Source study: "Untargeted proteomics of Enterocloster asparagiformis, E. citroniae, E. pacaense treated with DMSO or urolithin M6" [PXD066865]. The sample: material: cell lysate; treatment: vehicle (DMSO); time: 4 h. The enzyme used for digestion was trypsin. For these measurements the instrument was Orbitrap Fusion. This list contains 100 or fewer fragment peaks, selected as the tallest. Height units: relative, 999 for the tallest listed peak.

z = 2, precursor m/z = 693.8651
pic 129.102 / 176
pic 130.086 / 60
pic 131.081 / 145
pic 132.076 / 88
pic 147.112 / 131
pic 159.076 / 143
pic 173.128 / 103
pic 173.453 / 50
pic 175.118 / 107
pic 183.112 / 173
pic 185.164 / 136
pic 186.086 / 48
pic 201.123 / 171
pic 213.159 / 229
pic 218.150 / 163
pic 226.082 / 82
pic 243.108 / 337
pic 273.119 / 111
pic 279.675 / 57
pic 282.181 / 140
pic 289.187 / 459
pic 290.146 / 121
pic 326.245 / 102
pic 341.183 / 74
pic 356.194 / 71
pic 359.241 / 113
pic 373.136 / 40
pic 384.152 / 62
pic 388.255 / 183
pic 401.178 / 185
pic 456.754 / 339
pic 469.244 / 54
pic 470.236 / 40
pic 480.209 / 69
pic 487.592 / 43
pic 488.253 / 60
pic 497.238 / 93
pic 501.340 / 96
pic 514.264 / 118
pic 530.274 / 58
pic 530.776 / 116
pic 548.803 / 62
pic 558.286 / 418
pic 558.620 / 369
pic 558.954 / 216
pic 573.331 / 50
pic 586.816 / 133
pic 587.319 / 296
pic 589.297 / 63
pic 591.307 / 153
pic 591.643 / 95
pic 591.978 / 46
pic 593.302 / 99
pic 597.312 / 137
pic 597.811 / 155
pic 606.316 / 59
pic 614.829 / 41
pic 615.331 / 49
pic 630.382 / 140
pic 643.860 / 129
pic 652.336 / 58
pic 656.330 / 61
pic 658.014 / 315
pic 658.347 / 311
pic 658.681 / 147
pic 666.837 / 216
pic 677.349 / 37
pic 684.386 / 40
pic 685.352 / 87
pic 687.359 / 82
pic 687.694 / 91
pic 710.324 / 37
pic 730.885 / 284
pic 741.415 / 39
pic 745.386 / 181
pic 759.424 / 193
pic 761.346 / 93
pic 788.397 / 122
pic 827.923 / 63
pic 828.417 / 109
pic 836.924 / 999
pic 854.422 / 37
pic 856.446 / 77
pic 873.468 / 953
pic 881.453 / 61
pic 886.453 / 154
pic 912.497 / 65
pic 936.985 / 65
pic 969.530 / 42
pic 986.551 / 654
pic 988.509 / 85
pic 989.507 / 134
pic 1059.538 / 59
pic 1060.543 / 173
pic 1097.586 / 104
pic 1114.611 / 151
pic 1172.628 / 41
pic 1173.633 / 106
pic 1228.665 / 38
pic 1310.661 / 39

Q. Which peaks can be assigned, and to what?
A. y1+ = 147.112; y2+ = 218.150; y3+ = 289.187; y4+ = 388.255; y5+ = 501.340; y6+ = 630.382; y7+ = 759.424; y8+ = 873.468; y9+ = 986.551; y10+ = 1114.611; y11++ = 614.829; b2+ = 159.076; b3+ = 273.119; b4+ = 401.178; b5+ = 514.264; y1-H2O+ = 129.102; y1-NH3+ = 130.086; y2-NH3+ = 201.123; y7-H2O+ = 741.415; y8-NH3+ = 856.446; y9-NH3+ = 969.530; y10-NH3+ = 1097.586; y10-H2O++ = 548.803; y11-NH3++ = 606.316; b4-NH3+ = 384.152; b5-NH3+ = 497.238; a2+ = 131.081; prec-NH3++ = 685.352; internal NQL = 356.194; internal NEE = 373.136; internal NQLN = 470.236; y11++ 13C = 615.331

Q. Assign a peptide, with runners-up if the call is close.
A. SANQLNEELVAAK (0.99)